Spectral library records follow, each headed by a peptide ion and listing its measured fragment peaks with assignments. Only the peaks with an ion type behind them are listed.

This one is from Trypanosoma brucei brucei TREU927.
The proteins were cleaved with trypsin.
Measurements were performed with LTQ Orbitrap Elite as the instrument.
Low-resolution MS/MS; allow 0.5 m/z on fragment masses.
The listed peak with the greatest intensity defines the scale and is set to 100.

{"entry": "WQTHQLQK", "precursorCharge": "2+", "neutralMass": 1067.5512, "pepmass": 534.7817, "masses": [258.18, 275.21, 298.04, 315.05, 416.31, 441.75, 499.34, 516.10, 526.18, 653.40, 654.42, 664.35, 681.39, 737.44, 754.41, 755.50, 794.52, 795.53, 882.59, 905.39, 906.51, 922.54, 923.54], "heights": [3.97, 1.55, 15.33, 10.23, 2.66, 3.17, 2.11, 8.04, 100.00, 8.60, 1.78, 2.07, 3.08, 2.15, 31.91, 11.15, 3.49, 2.11, 2.26, 3.73, 1.65, 7.33, 3.19], "ion": ["y2-17", "y2", "b2-17", "b2", "b3", "y7(2+)", "y4-17", "y4", "precursor-18(2+)", "y5", "y5 iso1", "b5-17", "b5", "y6-17", "y6", "y6 iso1", "b6", "b6 iso1", "y7", "b7-17", "b7-17 iso1", "b7", "b7 iso1"]}
Conf.: confident

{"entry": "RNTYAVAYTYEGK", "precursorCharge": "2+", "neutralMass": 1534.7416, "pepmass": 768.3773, "masses": [496.27, 597.36, 598.46, 606.30, 677.41, 705.42, 706.44, 758.51, 759.63, 776.42, 831.47, 832.44, 911.56, 939.54, 940.72, 1001.63, 1022.47, 1040.62, 1041.63, 1203.56, 1204.64, 1332.64, 1333.61, 1389.80], "heights": [25.17, 30.27, 11.81, 16.31, 15.10, 55.18, 14.43, 14.37, 100.00, 31.96, 31.62, 16.04, 12.82, 56.15, 19.26, 15.17, 13.76, 33.23, 15.44, 34.08, 15.10, 41.41, 24.16, 16.58], "ion": ["y4", "y5", "y5 iso1", "b5", "a6", "b6", "b6 iso1", "b7-18", "precursor-18(2+)", "b7", "y7", "y7 iso1", "a8", "b8", "b8 iso1", "y9", "b9-18", "b9", "b9 iso1", "b10", "b10 iso1", "b11", "b11 iso1", "b12"]}
Conf.: confident

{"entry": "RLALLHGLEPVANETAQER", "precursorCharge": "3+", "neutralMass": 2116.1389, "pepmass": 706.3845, "masses": [352.85, 381.39, 432.27, 437.73, 493.49, 502.51, 503.37, 551.13, 557.95, 567.46, 568.55, 600.73, 604.42, 605.49, 622.29, 636.13, 676.63, 693.13, 733.43, 734.52, 757.46, 843.74, 847.48, 848.54, 874.56, 875.74, 918.60, 919.62, 1003.70, 1004.70, 1017.63, 1114.65, 1115.63, 1243.81], "heights": [17.21, 27.69, 5.03, 20.31, 4.43, 100.00, 10.63, 16.30, 58.74, 16.33, 4.77, 19.20, 12.22, 5.47, 6.71, 32.89, 9.61, 11.97, 8.46, 3.97, 9.58, 3.28, 21.23, 7.49, 11.33, 4.22, 21.62, 8.85, 33.08, 20.01, 4.10, 57.32, 24.38, 3.72], "ion": ["b6(2+)", "b7(2+)", "y3", "b8(2+)", "b9-18(2+)", "b9(2+)", "y4", "b10(2+)", "y10(2+)", "b5", "b5 iso1", "b11(2+)", "y5", "y5 iso1", "y11(2+)", "b12(2+)", "a6", "b13(2+)", "y6", "y6 iso1", "b14(2+)", "b16(2+)", "y7", "y7 iso1", "b8", "b8 iso1", "y8", "y8 iso1", "b9", "b9 iso1", "y9", "y10", "y10 iso1", "y11"]}
Conf.: confident

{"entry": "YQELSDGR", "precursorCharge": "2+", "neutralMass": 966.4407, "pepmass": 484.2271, "masses": [232.13, 264.14, 275.03, 292.08, 347.22, 421.20, 422.17, 434.21, 435.26, 474.82, 516.26, 534.32, 547.29, 548.33, 658.40, 676.32, 677.40, 736.35, 737.33, 804.49], "heights": [17.82, 2.31, 14.50, 70.90, 4.35, 17.85, 5.37, 22.24, 2.64, 48.49, 2.05, 7.06, 24.90, 5.89, 3.07, 100.00, 21.47, 5.46, 1.97, 2.34], "ion": ["y2", "a2", "b2-17", "b2", "y3", "b3", "b3 iso1", "y4", "y4 iso1", "precursor-18(2+)", "b4-18", "b4", "y5", "y5 iso1", "y6-18", "y6", "y6 iso1", "b6", "b6 iso1", "y7"]}
Conf.: confident